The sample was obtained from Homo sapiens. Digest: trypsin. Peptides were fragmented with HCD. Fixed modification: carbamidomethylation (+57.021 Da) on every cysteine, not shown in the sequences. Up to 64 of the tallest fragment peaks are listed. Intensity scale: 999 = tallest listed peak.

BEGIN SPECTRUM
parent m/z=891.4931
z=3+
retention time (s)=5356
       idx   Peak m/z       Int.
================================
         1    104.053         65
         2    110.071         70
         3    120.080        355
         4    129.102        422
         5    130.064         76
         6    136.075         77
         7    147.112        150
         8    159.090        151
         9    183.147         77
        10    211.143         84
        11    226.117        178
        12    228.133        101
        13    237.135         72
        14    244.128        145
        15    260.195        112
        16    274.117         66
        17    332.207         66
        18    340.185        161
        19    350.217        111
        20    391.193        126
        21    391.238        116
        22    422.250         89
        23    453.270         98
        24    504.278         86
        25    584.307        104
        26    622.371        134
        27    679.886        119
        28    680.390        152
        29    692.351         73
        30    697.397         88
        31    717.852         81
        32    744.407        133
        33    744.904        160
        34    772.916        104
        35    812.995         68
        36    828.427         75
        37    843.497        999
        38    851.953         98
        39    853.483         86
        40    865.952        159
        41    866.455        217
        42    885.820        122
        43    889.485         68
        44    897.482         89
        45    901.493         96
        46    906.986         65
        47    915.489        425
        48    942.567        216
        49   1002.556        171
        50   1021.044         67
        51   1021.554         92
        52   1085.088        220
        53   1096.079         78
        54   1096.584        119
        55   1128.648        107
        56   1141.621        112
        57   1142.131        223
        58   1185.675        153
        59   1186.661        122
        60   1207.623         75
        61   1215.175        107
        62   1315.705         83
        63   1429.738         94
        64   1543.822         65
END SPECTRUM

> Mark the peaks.
147.112 -> y1, 260.195 -> y2, 391.238 -> y3, 843.497 -> y7, 422.250 -> y7^2, 942.567 -> y8, 1128.648 -> y9, 1185.675 -> y10, 1429.738 -> y12, 1021.044 -> y17^2, 1215.175 -> y20^2, 244.128 -> b2, 391.193 -> b3, 504.278 -> b4, 889.485 -> b7, 1002.556 -> b8, 622.371 -> b10^2, 679.886 -> b11^2, 744.407 -> b12^2, 772.916 -> b13^2, 865.952 -> b14^2, 915.489 -> b15^2, 1085.088 -> b18^2, 1141.621 -> b19^2, 129.102 -> y1-18, 226.117 -> b2-18, 906.986 -> b15-17^2, 885.820 -> precursor-17^3, 183.147 -> internal PL-28, 211.143 -> internal PL, 340.185 -> internal PLE, 453.270 -> internal PLEI, 584.307 -> internal PLEIM, 697.397 -> internal PLEIMI, 104.053 -> imm M, 120.080 -> imm F, 159.090 -> imm W, 680.390 -> b11^2 M+1, 744.904 -> b12^2 M+1, 866.455 -> b14^2 M+1, 1021.554 -> y17^2 M+1, 1142.131 -> b19^2 M+1

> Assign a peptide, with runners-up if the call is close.
DKFLKEQIKLDEGWVPLEIMIK
Confidence: almost certain

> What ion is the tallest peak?
You are looking at y7 at m/z 843.497, which corresponds to the last 7 residues (PLEIMIK), charge 1+.

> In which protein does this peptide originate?
Lupus La protein (SSB, P05455), residues 33 to 54.

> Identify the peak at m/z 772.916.
The peak at m/z 772.916 is b13^2: the first 13 residues (DKFLKEQIKLDEG), charge 2+.